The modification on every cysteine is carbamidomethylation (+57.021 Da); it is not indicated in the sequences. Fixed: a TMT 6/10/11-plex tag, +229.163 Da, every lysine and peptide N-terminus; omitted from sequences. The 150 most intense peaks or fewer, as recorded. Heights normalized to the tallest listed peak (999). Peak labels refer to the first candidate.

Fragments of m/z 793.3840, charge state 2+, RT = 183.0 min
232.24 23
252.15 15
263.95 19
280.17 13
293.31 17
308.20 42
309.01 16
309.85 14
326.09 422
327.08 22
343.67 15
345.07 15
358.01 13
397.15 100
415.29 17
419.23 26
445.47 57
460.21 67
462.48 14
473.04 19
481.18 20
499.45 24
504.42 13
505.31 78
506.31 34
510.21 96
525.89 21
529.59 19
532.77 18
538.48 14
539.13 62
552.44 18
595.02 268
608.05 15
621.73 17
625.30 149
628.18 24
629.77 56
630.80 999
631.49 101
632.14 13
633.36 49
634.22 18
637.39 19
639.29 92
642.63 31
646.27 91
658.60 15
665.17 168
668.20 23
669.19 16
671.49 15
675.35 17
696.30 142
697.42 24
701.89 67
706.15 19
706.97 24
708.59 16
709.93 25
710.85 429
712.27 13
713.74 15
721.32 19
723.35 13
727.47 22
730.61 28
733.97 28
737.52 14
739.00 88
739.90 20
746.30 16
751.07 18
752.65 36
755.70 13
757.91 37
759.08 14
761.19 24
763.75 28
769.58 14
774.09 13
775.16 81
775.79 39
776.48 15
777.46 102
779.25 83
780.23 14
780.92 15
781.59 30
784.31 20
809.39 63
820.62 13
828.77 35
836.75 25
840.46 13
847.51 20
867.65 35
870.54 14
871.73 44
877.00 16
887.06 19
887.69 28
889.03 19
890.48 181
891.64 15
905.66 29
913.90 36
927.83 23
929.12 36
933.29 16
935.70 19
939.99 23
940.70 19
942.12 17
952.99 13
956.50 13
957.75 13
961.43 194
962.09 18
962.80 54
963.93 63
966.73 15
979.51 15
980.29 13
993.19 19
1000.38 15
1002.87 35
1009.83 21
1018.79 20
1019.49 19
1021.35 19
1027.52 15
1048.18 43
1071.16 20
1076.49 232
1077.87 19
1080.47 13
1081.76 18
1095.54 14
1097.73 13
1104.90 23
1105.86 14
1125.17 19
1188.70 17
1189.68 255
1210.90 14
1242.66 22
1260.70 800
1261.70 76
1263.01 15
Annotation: 326.09 y2; 397.15 y3; 510.21 y4; 625.30 y5; 696.30 y6; 809.39 y7; 460.21 b2; 646.27 b3; 777.46 b4; 890.48 b5; 961.43 b6; 1076.49 b7; 1189.68 b8; 1260.70 b9; 308.20 y2-18; 1242.66 b9-18; 697.42 y6 M+1; 891.64 b5 M+1; 1261.70 b9 M+1
Sequence: TEWMLADLACF [near certain, 99%]
Mass error: +1.0 ppm
Intensity explained: 38%
Backbone bonds with an ion: 8 of 10
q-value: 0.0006
Organism: Paratrimastix pyriformis
Order not shown by the fragments: T1-E2, C10-F11

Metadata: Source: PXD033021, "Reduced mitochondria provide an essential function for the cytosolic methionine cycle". The sample derives from Paratrimastix pyriformis. Sample conditions: material: cells; tmt channels: differential centrifugation subcellular fractions (LOPIT). The protease used was trypsin. Recorded with CID fragmentation (instrument: Orbitrap Fusion). Low-resolution MS/MS; allow 0.5 m/z on fragment masses.